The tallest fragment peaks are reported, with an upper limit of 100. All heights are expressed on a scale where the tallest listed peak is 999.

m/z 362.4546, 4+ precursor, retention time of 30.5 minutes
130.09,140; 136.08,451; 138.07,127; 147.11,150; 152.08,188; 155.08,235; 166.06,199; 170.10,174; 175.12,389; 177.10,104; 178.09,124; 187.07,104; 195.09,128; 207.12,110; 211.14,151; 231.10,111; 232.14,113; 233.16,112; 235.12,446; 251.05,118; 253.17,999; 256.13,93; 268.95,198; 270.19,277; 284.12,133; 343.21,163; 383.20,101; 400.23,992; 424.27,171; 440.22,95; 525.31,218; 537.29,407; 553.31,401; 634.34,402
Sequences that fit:
1. LRPGELFPHGPAR (0.99)
Modified residues: none
Monoisotopic mass: 1445.7892 Da
Precursor error: +0.1 ppm
Cleavages seen: 8 of 12
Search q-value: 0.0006
Species: Equus caballus
Measured neutral mass: 1445.789 Da
Specificity: one end was not made by the enzyme
Peak assignments:
int. PG: 155.08
y1: 175.12
int. GE: 187.07
int. HG: 195.09
int. PH-CO: 207.12
int. PH: 235.12
b2-NH3: 253.17
b2: 270.19
int. PGE: 284.12
y3: 343.21
y4-NH3: 383.20
y4: 400.23
b4: 424.27
int. RPGE: 440.22
a5: 525.31
y5: 537.29
b5: 553.31
y6: 634.34

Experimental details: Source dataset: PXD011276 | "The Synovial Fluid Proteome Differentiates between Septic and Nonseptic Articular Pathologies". The biological material was derived from Equus caballus. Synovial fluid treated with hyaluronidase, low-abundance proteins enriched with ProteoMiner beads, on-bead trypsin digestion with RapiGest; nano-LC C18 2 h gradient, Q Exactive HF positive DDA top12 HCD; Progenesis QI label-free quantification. Sample details: material: synovial fluid; health: osteochondrosis; extract: ProteoMiner low-abundance protein enrichment, on-bead tryptic digest. Digestion enzyme: trypsin.